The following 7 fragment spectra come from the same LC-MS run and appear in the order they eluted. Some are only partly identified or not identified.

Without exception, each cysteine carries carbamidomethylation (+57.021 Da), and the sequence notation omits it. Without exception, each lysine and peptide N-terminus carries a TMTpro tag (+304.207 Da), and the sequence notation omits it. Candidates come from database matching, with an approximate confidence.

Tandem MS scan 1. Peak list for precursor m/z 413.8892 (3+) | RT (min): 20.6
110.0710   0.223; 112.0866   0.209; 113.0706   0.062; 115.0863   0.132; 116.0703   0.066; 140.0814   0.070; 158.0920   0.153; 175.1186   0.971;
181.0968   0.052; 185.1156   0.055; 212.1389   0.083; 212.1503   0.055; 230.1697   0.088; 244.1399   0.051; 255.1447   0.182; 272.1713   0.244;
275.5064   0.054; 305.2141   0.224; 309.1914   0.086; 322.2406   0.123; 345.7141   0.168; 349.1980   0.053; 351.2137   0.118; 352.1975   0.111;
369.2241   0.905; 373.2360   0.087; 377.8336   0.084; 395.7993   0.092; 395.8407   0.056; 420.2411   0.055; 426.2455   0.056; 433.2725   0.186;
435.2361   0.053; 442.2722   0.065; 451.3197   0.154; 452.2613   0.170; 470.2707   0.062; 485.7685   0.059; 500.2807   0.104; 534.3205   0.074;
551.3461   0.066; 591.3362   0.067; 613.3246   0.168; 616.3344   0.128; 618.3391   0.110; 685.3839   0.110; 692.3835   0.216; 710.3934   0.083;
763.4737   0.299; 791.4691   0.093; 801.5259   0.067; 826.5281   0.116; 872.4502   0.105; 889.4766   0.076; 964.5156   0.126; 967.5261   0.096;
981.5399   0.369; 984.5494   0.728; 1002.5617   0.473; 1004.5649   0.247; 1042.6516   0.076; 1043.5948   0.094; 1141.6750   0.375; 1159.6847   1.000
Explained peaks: 175.1186 = y1 +R; 272.1713 = y2 +P; 369.2241 = y3 +P; 185.1156 = y3^2+; 433.2725 = b1 +Q; 534.3205 = b2 +T; 345.7141 = b3^2+ +R; 158.0920 = y1-17; 255.1447 = y2-17; 351.2137 = y3-18; 352.1975 = y3-17; 452.2613 = y4-98; 112.0866 = immonium R-17; 305.2141 = tag ion
Match: QTRT(+79.97)PPR
Probability: 0.98
Elemental formula: C43[13C]7H88N15[15N]2O17P
Theoretical neutral mass: 1238.6457 Da
Explained intensity: 34%
Source protein: Zinc finger CCCH domain-containing protein 18 (Zc3h18, Q0P678)
Residues: 670-676
Organism: Mus musculus
Order taken from the database: none

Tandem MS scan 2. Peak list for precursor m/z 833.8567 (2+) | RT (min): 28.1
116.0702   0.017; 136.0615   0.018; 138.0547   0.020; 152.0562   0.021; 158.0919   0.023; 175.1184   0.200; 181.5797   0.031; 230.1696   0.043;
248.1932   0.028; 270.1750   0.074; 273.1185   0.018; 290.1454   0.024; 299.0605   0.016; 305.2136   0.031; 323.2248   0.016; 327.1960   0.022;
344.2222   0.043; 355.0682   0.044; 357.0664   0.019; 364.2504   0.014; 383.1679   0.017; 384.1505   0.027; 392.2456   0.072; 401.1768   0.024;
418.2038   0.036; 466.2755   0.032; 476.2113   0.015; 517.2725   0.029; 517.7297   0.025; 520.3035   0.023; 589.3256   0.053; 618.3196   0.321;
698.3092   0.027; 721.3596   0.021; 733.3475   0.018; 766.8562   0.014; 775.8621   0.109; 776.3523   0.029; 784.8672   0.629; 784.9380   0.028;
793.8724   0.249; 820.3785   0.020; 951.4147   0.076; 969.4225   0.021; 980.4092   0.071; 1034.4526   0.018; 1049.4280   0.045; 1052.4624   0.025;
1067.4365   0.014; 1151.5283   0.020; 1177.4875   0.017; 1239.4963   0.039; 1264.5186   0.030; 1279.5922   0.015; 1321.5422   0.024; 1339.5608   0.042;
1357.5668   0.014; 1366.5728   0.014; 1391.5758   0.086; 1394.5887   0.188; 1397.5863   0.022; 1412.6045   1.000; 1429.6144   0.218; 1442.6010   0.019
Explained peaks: 175.1184 = y1 +R; 290.1454 = y2 +D; 418.2038 = y3 +Q; 517.2725 = y4 +V; 618.3196 = y5 +T; 733.3475 = y6 +D; 820.3785 = y7 +S; 980.4092 = y8 +C; 392.2456 = b1 +S; 520.3035 = b2 +Q; 158.0919 = y1-17; 273.1185 = y2-17; 401.1768 = y3-17; 1049.4280 = y9-98; 1177.4875 = y10-98; 589.3256 = b3-98; 951.4147 = b6-98; 1052.4624 = b7-98; 1151.5283 = b8-98; 1279.5922 = b9-98; 364.2504 = a1; 784.8672 = parent-98^2+; 305.2136 = tag ion
Match: SQS(+79.97)CSDTVQDR
Probability: 0.99
Elemental formula: C55[13C]7H105N18[15N]2O29PS
Theoretical neutral mass: 1665.6990 Da
Explained intensity: 40%
Source protein: E3 ubiquitin-protein ligase RNF169 (Rnf169, E9Q7F2)
Residues: 277-287
Organism: Mus musculus
Order taken from the database: none

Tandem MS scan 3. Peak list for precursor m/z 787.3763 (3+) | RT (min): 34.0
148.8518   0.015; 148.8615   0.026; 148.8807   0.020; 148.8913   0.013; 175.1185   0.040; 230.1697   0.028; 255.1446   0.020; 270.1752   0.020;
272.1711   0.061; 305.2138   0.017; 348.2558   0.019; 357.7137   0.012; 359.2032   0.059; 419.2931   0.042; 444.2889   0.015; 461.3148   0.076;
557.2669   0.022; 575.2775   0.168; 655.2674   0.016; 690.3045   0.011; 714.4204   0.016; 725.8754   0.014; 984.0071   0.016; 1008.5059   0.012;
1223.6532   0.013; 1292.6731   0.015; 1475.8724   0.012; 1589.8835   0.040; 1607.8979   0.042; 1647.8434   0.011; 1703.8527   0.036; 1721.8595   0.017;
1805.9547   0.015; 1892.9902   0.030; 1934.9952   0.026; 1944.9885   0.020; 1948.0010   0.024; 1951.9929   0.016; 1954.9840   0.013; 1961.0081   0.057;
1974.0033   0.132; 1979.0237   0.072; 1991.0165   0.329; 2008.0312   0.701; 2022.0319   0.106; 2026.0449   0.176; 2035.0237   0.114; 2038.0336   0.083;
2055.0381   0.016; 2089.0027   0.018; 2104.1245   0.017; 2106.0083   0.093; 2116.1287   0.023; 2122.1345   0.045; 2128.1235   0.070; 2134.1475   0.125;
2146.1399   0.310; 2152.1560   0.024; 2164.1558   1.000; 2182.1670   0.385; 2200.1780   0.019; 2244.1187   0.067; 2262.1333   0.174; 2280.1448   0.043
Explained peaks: 175.1185 = y1 +R; 272.1711 = y2 +P; 359.2032 = y3 +S; 575.2775 = y5 +SE; 690.3045 = y6 +D; 1223.6532 = y8 +TK; 461.3148 = b1 +R; 255.1446 = y2-17; 557.2669 = y5-18; 1292.6731 = y9-98; 725.8754 = y11-98^2+; 714.4204 = b4-98; 357.7137 = b4-98^2+; 305.2138 = tag ion
Match: RPSS(+79.97)SAS(+79.97)TKDSESPR
Probability: 0.40
Next best: RPS(+79.97)SSAS(+79.97)TKDSESPR (0.20); RPSS(+79.97)S(+79.97)ASTKDSESPR (0.15); RPS(+79.97)SS(+79.97)ASTKDSESPR (0.05)

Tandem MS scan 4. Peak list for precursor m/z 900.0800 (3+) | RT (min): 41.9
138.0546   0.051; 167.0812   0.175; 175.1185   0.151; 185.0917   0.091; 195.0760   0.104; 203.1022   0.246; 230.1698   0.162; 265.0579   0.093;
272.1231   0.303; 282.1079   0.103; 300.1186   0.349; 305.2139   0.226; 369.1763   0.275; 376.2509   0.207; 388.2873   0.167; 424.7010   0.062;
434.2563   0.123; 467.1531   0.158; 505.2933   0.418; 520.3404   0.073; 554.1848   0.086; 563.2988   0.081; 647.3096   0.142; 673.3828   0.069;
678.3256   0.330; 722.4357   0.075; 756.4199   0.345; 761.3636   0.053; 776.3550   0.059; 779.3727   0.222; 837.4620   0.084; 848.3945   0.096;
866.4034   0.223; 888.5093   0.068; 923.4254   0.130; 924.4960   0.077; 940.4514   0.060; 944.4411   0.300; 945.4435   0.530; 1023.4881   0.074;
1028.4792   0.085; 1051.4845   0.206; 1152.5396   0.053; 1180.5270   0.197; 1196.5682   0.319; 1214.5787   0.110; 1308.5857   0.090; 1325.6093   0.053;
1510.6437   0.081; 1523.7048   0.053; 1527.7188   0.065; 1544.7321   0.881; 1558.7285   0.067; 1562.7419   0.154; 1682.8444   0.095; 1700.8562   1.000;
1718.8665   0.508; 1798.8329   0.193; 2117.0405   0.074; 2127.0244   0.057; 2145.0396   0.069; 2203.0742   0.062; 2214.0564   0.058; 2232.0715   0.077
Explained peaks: 203.1022 = y2 +PS; 467.1531 = y4 +PS(+79.97); 554.1848 = y5 +S; 434.2563 = b1 +E; 563.2988 = b2 +E; 678.3256 = b3 +D; 779.3727 = b4 +T; 866.4034 = b5 +S; 923.4254 = b6 +G; 1051.4845 = b7 +Q; 1180.5270 = b8 +E; 1308.5857 = b9 +Q; 1510.6437 = b11 +SD; 2145.0396 = b14 +TTK; 2232.0715 = b15 +S; 185.0917 = y2-18; 272.1231 = y3-98; 369.1763 = y4-98; 888.5093 = y6-98; 761.3636 = b4-18; 848.3945 = b5-18; 2127.0244 = b14-18; 2214.0564 = b15-18; 1023.4881 = a7; 1152.5396 = a8; 2117.0405 = a14; 722.4357 = internal-TTKS; 305.2139 = tag ion
Match: EEDTSGQEQSDTTKSPS(+79.97)PS
Probability: 0.90
Elemental formula: C94[13C]14H175N24[15N]4O49P
Theoretical neutral mass: 2697.2151 Da
Explained intensity: 34%
Source protein: Rab-like protein 2A (Rabl2, E9Q9D5)
Residues: 205-223
Organism: Mus musculus
Order taken from the database: S10-D11, T12-K14, P16-S17, P18-S19

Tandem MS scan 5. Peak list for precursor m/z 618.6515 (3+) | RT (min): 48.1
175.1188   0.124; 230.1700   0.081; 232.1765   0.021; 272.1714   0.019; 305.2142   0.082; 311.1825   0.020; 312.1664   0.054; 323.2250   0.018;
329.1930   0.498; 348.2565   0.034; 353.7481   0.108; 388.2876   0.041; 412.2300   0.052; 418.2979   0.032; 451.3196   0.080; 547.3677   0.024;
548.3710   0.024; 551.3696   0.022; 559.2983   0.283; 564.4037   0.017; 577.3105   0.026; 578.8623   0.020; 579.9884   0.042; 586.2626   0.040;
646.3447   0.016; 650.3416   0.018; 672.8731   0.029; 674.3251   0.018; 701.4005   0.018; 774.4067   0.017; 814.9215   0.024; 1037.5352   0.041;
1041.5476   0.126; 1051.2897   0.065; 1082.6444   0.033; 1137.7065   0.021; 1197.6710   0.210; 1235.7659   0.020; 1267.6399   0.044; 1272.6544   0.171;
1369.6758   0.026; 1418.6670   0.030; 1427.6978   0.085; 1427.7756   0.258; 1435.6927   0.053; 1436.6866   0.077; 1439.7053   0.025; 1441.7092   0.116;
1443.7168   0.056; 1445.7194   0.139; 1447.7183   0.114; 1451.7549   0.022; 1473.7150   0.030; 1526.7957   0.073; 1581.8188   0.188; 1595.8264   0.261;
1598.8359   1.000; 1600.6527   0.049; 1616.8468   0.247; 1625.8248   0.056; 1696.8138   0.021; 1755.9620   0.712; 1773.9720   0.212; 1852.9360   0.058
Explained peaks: 175.1188 = y1 +R; 329.1930 = y3 +PG; 650.3416 = b4; 1082.6444 = b5 +K; 1197.6710 = b6 +D; 672.8731 = b7^2+ +F; 311.1825 = y3-18; 312.1664 = y3-17; 412.2300 = y4-98; 559.2983 = y5-98; 674.3251 = y6-98; 1427.7756 = b8-98; 305.2142 = tag ion
Match: GSSNKDFT(+79.97)PGR
Probability: 0.99
Elemental formula: C64[13C]14H127N18[15N]4O27P
Theoretical neutral mass: 1852.9330 Da
Explained intensity: 26%
Source protein: E3 ubiquitin-protein ligase RBBP6 (Rbbp6, P97868)
Residues: 1462-1472
Organism: Mus musculus
Order taken from the database: G1-N4, P9-G10

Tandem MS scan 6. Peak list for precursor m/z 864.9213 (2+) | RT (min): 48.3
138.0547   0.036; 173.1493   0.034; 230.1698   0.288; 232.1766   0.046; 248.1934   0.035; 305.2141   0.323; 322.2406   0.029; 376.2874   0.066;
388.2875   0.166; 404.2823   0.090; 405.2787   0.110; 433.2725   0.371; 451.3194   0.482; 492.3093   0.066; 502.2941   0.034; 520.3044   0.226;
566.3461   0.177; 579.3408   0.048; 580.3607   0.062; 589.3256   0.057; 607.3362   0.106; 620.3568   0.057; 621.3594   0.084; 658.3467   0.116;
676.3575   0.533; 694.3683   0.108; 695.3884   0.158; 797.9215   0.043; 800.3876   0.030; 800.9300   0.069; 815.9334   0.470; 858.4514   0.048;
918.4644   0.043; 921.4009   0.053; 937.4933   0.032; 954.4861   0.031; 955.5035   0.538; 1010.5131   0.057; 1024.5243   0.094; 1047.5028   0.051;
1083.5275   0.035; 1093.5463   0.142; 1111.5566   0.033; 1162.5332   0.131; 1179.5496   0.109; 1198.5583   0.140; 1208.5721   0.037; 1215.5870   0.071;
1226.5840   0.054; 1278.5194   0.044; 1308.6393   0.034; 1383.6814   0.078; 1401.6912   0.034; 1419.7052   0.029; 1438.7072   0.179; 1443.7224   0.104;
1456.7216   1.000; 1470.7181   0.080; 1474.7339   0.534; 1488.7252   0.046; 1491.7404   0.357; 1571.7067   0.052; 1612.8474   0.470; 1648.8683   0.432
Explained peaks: 451.3194 = y1 +K; 566.3461 = y2 +D; 695.3884 = y3 +E; 858.4514 = y4 +Y; 955.5035 = y5 +P; 433.2725 = b1 +Q; 520.3044 = b2 +S; 607.3362 = b3 +S; 1278.5194 = b8; 937.4933 = y5-18; 1024.5243 = y6-98; 1111.5566 = y7-98; 502.2941 = b2-18; 589.3256 = b3-18; 676.3575 = b4-98; 405.2787 = a1; 492.3093 = a2; 579.3408 = a3; 815.9334 = parent-98^2+; 305.2141 = tag ion
Match: QSSS(+79.97)PYEDK
Probability: 0.99
Elemental formula: C59[13C]14H116N13[15N]4O28P
Theoretical neutral mass: 1727.8264 Da
Explained intensity: 41%
Source protein: Serine/arginine repetitive matrix protein 2 (Srrm2, Q8BTI8)
Residues: 330-338
Organism: Mus musculus
Order taken from the database: none

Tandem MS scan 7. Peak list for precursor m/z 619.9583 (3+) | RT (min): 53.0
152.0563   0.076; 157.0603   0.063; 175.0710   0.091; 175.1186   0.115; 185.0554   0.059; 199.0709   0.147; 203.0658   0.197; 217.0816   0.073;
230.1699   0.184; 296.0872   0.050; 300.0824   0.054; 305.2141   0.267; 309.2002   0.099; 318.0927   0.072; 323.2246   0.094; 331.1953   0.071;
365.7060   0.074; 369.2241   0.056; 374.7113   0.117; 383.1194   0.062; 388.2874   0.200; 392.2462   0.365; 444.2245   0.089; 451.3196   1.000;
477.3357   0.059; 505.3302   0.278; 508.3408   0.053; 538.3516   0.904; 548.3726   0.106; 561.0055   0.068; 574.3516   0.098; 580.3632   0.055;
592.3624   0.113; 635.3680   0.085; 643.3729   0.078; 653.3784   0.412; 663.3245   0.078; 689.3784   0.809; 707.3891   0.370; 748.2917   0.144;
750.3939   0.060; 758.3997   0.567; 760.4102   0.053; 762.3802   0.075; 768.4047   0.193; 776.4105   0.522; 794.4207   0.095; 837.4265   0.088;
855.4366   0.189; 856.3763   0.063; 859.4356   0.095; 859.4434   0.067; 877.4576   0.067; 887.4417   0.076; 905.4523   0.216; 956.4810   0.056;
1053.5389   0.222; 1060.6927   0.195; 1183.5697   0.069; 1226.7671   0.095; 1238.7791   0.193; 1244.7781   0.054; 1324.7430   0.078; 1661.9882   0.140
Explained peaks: 451.3196 = y1 +K; 538.3516 = y2 +S; 653.3784 = y3 +D; 768.4047 = y4 +D; 855.4366 = y5 +S; 392.2462 = b1 +S; 505.3302 = b2 +L; 592.3624 = b3 +S; 707.3891 = b4 +D; 635.3680 = y3-18; 750.3939 = y4-18; 837.4265 = y5-18; 574.3516 = b3-18; 689.3784 = b4-18; 776.4105 = b5-98; 856.3763 = b5-18; 905.4523 = b6-98; 477.3357 = a2; 175.0710 = internal-SD-28; 185.0554 = internal-SD-18; 199.0709 = internal-ES-18; 203.0658 = internal-SD; 217.0816 = internal-ES; 300.0824 = internal-SDD-18; 318.0927 = internal-SDD; 305.2141 = tag ion
Match: SLSDS(+79.97)ESDDSK
Probability: 0.70
Next best: SLSDSES(+79.97)DDSK (0.25)
Source protein: Chromobox protein homolog 3 (Cbx3, P23198)
Residues: 93-103
Organism: Mus musculus

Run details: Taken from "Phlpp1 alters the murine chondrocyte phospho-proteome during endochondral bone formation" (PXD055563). Sample origin: Mus musculus. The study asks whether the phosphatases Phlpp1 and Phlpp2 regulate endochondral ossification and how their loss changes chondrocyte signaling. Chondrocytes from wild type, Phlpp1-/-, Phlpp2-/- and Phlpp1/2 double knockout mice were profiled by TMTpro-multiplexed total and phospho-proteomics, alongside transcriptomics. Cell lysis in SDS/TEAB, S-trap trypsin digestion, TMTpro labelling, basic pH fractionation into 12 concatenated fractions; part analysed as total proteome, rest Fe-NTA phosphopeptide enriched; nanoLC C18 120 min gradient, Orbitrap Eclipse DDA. The sample: material: chondrocytes; extract: phosphopeptide enriched (Fe-NTA); fraction: 12. Protease for the digest: trypsin.